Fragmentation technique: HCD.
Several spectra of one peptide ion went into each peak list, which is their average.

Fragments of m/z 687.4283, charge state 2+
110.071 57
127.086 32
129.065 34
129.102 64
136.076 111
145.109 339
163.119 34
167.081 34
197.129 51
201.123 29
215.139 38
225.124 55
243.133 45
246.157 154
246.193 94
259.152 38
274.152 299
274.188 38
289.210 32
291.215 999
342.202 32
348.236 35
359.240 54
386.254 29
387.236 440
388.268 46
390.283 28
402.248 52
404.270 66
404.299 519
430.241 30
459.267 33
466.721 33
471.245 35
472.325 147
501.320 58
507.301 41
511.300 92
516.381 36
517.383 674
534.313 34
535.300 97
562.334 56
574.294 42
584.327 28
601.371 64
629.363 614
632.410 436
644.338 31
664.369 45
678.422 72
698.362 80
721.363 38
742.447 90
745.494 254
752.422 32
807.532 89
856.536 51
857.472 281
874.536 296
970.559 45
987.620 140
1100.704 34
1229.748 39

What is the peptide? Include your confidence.
[+144.1021]-EIIEIDLIK[+144.1021] 99%

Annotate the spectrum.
[(145.109, "tag ion"), (215.139, "int(IE-CO)"), (225.124, "int(IE-H2O)"), (243.133, "int(IE)"), (246.157, "a1"), (274.152, "b1"), (274.188, "y1-NH3"), (291.215, "y1"), (342.202, "int(IDL)"), (359.240, "a2"), (387.236, "b2"), (404.299, "y2"), (471.245, "int(IEID)"), (472.325, "a3"), (517.383, "y3"), (601.371, "a4"), (629.363, "b4"), (632.410, "y4"), (678.422, "parent-H2O²⁺"), (742.447, "b5"), (745.494, "y5"), (857.472, "b6"), (874.536, "y6"), (970.559, "b7"), (987.620, "y7"), (1100.704, "y8")]

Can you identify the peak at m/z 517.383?
Peak at m/z 517.383, assigned y3: the last 3 residues (LIK), charge 1+.

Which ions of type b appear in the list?
b1, b2, b4, b5, b6 and b7.